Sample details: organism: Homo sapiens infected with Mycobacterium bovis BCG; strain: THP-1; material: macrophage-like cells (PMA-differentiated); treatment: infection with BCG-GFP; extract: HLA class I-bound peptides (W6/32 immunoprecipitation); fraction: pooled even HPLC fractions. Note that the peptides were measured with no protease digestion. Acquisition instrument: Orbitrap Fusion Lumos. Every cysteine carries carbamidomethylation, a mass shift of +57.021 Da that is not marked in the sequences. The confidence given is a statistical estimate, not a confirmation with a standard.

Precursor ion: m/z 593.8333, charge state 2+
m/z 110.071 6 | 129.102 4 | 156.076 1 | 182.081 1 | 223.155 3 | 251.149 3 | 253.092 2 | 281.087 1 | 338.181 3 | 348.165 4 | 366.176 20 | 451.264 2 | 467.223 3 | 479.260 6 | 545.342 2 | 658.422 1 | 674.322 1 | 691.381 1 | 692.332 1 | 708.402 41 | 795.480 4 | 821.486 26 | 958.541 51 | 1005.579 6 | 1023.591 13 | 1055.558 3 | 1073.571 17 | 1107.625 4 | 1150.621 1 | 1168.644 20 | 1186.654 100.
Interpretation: LDHIIKERY - 99%
Modifications: none; Precursor mass error: +1.2 ppm; Cleavages seen: 7 of 8; From protein: Pescadillo homolog (PES1, O00541); Observed mass: 1185.652 Da; Stretches of unproven order: I5-K6
Peak identities:
prec 1186.654
y7 958.541
y5 708.402
y6 821.486
b3 366.176
y8 1073.571
imm(H) 110.071
b4 479.260
b8 1005.579
b3-18 348.165
y3 467.223
y8-18 1055.558
int(HI) 251.149
y2 338.181
int(HI-28) 223.155
a4 451.264
int(DH) 253.092
y5-17 691.381
y1 182.081